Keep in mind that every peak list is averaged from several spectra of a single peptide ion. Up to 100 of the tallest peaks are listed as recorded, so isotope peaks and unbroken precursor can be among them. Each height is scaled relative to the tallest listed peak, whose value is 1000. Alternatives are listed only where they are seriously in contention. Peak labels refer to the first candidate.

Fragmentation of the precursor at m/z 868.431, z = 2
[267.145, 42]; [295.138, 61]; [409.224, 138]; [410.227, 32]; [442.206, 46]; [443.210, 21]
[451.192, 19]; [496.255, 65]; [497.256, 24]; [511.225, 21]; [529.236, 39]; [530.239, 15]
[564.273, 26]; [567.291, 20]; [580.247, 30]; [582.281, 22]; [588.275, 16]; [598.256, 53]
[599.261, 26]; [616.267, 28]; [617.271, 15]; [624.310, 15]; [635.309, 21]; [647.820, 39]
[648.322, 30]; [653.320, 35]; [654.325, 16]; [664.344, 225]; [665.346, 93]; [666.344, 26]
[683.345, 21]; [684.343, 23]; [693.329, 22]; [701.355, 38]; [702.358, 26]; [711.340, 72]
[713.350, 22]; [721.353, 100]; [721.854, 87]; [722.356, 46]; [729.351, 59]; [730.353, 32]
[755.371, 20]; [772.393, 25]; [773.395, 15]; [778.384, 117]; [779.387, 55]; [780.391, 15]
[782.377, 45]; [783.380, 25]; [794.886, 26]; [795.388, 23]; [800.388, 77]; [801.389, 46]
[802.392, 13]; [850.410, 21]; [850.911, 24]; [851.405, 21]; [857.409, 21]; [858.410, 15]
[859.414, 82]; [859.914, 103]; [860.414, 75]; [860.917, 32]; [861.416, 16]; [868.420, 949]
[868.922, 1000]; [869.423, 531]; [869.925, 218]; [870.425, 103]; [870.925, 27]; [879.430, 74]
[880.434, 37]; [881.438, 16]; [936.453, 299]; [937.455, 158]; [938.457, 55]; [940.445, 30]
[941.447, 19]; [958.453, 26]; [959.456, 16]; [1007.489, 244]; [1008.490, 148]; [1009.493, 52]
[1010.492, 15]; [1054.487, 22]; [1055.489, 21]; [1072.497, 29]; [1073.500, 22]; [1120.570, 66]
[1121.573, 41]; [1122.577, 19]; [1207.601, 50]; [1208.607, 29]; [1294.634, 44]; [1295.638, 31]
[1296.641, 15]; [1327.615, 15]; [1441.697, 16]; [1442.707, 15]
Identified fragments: 409.22 is y3 +PHR | 496.26 is y4 +S | 567.29 is y5 +A | 664.34 is y6 +P | 778.38 is y7 +N | 879.43 is y8 +T | 936.45 is y9 +G | 1007.49 is y10 +A | 1120.57 is y11 +L | 1207.60 is y12 +S | 1294.63 is y13 +S | 647.82 is y13 2+ | 1441.70 is y14 +F | 721.35 is y14 2+ | 794.89 is y15 2+ +F | 295.14 is b2 +FF | 442.21 is b3 +F | 529.24 is b4 +S | 616.27 is b5 +S | 729.35 is b6 +L | 800.39 is b7 +A | 857.41 is b8 +G | 958.45 is b9 +T | 1072.50 is b10 +N | 1327.62 is b13 +PAS | 511.23 is b4-H2O | 598.26 is b5-H2O | 711.34 is b6-H2O | 782.38 is b7-H2O | 940.45 is b9-H2O | 1054.49 is b10-H2O | 267.15 is a2 | 588.28 is a5 | 701.36 is a6 | 772.39 is a7 | 859.41 is parent-H2O 2+ | 868.42 is parent 2+ | 410.23 is y3 isotope | 443.21 is b3 isotope | 497.26 is y4 isotope | 530.24 is b4 isotope | 599.26 is b5-H2O isotope | 617.27 is b5 isotope | 648.32 is y13 2+ isotope | 665.35 is y6 isotope | 666.34 is y6 2nd isotope | 702.36 is a6 isotope | 721.85 is y14 2+ isotope | 722.36 is y14 2+ 2nd isotope | 730.35 is b6 isotope | 773.40 is a7 isotope | 779.39 is y7 isotope | 780.39 is y7 2nd isotope | 783.38 is b7-H2O isotope | 795.39 is y15 2+ isotope | 801.39 is b7 isotope | 802.39 is b7 2nd isotope | 858.41 is b8 isotope | 859.91 is parent-H2O 2+ isotope | 860.41 is parent-H2O 2+ 2nd isotope | 860.92 is parent-H2O 2+ 3rd isotope | 868.92 is parent 2+ isotope | 869.42 is parent 2+ 2nd isotope | 869.93 is parent 2+ 3rd isotope | 880.43 is y8 isotope | 881.44 is y8 2nd isotope | 937.46 is y9 isotope | 938.46 is y9 2nd isotope | 941.45 is b9-H2O isotope | 959.46 is b9 isotope | 1008.49 is y10 isotope | 1009.49 is y10 2nd isotope | 1010.49 is y10 3rd isotope | 1055.49 is b10-H2O isotope | 1073.50 is b10 isotope | 1121.57 is y11 isotope | 1122.58 is y11 2nd isotope | 1208.61 is y12 isotope | 1295.64 is y13 isotope | 1296.64 is y13 2nd isotope | 1442.71 is y14 isotope
Candidate sequences:
- FFFSSLAGTNPASPHR (0.99)
Mods: none | Monoisotopic mass: 1734.8478 Da | Explained intensity: 93% | Backbone bonds with an ion: 13 of 15

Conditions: organism=Zea mays. Note that fragmentation was by CID.